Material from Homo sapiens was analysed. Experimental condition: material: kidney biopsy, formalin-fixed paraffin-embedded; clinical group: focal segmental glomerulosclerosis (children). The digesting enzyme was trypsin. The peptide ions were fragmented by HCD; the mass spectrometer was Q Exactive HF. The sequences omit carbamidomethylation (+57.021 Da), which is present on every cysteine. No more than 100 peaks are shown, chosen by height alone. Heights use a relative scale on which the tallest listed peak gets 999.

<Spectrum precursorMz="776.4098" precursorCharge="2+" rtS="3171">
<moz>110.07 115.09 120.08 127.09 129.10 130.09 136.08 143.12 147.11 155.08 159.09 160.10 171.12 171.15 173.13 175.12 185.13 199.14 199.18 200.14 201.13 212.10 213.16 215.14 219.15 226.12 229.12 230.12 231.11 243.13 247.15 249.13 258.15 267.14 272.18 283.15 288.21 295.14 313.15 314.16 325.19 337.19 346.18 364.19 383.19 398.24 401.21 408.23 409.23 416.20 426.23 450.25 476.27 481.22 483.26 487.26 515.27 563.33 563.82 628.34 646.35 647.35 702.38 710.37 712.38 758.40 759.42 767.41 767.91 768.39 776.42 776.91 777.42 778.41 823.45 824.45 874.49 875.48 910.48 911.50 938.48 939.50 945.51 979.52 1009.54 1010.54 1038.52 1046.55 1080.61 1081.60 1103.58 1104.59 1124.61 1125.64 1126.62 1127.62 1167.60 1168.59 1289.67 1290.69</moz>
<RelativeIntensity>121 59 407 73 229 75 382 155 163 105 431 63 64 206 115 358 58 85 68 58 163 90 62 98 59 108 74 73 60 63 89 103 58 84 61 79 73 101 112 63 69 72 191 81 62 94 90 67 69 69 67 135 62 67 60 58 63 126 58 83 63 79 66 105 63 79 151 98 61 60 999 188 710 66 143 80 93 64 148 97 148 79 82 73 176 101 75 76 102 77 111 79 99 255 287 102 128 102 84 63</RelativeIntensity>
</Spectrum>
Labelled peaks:
F immonium	120.08
W immonium	159.09
W immonium M+1	160.10
a2	171.15
y1	175.12
b2	199.14
y4	450.25
y5	563.33
y6	710.37
precursor-H2O++	767.41
precursor-H2O++ M+1	767.91
y7	823.45
y7 M+1	824.45
y8-CH4SO	874.49
y8	938.48
y9-CH4SO	945.51
y11-CH4SO	1103.58
y11-CH4SO M+1	1104.59
y11	1167.60
y11 M+1	1168.59
y12-CH4SO	1289.67
y12-CH4SO M+1	1290.69
Matches:
1. VVWGTADIM(+15.99)IGFAR | 0.99
Elemental formula: C71H110N18O19S | Precursor error: +8.7 ppm | Backbone bonds with an ion: 8 of 13 | Protein: Matrilysin (MMP7, P09237) | Residues: 147-160 | Species: Homo sapiens | Observed mass: 1550.805 Da | Order not fixed by the main ion series: G4-A6, G11-A13